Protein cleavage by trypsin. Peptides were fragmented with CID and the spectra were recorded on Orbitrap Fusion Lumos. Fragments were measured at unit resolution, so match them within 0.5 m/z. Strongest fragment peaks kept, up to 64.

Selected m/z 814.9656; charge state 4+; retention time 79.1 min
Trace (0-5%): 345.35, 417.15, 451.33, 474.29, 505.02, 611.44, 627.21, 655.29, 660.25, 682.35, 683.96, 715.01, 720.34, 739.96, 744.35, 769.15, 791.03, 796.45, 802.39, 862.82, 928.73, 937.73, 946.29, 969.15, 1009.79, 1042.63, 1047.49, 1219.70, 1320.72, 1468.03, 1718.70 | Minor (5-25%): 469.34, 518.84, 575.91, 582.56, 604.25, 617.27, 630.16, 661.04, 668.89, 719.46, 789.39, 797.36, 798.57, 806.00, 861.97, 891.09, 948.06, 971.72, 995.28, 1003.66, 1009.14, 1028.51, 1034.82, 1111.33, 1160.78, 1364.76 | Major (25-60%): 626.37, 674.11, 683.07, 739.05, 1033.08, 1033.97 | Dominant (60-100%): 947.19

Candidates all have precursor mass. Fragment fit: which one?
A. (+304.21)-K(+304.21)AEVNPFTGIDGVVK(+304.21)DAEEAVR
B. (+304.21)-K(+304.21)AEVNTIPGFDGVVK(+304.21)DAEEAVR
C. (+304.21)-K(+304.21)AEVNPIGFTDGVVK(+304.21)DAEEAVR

Pick B, (+304.21)-K(+304.21)AEVNTIPGFDGVVK(+304.21)DAEEAVR. Matched b and y ions: 22 for A, 28 for B and 22 for C.

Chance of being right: 0.99
Explained peaks: y3 at 345.35, b3++ at 469.34, y4 at 474.29, b4++ at 518.84, b5++ at 575.91, y8++ at 611.44, b6-H2O++ at 617.27, b6++ at 626.37, y9++ at 661.04, y6 at 674.11, b7++ at 683.07, y11++ at 739.05, y7 at 789.39, y12++ at 796.45, b16+++ at 861.97, b11++ at 891.09, b3 at 937.73, y15++ at 947.19, b13++ at 969.15, y16++ at 1003.66, b21+++ at 1028.51, y18++ at 1111.33, y19++ at 1160.78, y9 at 1320.72, b7 at 1364.76